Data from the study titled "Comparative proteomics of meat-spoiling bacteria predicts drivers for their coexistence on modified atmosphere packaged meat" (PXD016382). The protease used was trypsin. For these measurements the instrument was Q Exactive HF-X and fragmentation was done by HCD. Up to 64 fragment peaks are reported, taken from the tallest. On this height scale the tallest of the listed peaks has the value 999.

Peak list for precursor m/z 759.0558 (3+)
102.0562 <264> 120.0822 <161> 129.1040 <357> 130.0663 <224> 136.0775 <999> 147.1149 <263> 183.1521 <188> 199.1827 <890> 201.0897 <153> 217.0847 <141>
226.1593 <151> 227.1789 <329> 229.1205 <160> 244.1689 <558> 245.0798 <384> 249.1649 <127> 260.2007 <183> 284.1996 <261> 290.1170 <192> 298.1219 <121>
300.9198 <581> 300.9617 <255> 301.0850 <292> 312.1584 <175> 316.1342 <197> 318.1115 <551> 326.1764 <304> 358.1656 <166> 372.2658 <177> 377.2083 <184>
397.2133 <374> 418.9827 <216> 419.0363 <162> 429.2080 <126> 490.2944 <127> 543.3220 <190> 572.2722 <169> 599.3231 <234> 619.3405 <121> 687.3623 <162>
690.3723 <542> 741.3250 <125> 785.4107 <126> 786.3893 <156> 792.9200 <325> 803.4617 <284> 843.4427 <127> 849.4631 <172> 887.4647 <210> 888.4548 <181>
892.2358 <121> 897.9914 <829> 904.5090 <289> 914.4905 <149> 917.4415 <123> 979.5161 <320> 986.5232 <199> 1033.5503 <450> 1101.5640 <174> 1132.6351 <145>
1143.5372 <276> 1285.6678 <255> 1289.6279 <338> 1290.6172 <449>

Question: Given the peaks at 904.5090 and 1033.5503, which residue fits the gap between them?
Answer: Observed 129.0413, residue mass 129.0426, matched to glutamate (E).

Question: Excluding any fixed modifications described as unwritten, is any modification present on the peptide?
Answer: None to report.

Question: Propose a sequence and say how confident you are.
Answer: DELAKDIDNEVETLAELTEK (prob. 0.99)

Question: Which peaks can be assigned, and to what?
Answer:
147.1149 → y1
377.2083 → y3
490.2944 → y4
619.3405 → y5
690.3723 → y6
803.4617 → y7
904.5090 → y8
1033.5503 → y9
1132.6351 → y10
245.0798 → b2
358.1656 → b3
429.2080 → b4
785.4107 → b7
1143.5372 → b10
572.2722 → b10^2
129.1040 → y1-H2O
217.0847 → a2
102.0562 → E immonium

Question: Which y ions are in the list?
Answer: y1, y3, y4, y5, y6, y7, y8, y9 and y10.

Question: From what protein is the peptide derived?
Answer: Trigger factor (tig, A0A1D2L5E3, Brochothrix thermosphacta), residues 251 to 270.